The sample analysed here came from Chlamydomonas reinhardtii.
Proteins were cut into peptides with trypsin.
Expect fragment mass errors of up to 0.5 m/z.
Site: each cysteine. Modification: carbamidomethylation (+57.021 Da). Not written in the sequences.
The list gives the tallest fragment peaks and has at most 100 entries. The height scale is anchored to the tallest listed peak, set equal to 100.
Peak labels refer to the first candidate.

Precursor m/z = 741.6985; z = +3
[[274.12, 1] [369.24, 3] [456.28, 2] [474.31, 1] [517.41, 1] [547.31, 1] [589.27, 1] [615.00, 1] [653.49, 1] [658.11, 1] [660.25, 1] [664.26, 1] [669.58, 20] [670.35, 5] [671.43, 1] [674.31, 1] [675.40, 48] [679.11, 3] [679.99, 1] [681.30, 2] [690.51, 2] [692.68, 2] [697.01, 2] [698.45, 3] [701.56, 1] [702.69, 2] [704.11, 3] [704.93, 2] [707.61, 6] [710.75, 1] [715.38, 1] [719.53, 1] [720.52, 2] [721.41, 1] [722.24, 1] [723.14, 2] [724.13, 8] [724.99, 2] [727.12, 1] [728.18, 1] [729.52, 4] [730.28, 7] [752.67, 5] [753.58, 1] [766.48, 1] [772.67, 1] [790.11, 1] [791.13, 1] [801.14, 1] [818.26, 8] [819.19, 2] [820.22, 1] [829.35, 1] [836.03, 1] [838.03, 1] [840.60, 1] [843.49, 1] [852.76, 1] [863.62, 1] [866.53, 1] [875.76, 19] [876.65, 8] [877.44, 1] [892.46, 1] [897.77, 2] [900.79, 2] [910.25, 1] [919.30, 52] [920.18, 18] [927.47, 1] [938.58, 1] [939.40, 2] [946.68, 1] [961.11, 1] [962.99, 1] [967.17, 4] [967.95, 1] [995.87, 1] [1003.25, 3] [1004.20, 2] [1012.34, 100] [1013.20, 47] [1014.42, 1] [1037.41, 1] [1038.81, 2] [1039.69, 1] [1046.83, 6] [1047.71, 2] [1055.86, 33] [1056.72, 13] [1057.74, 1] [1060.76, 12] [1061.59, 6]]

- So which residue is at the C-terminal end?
  Lysine [K].

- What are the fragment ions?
  369.24 [b3-H2O], 675.40 [y17^3], 704.11 [y18^3], 752.67 [y13^2], 818.26 [y14^2], 875.76 [y15^2], 919.30 [y16^2], 1012.34 [y17^2], 1055.86 [y18^2]

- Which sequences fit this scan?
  {"LSWSDMFETFLANKYTAAK": 0.99}

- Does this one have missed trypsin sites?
  The enzyme failed to cut after K14, giving a count of 1.

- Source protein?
  2-oxoglutarate dehydrogenase, mitochondrial (CHLRE_12g537200v5, A0A2K3D581), residues 252 to 270.

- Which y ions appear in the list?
  y13, y14, y15, y16, y17 and y18.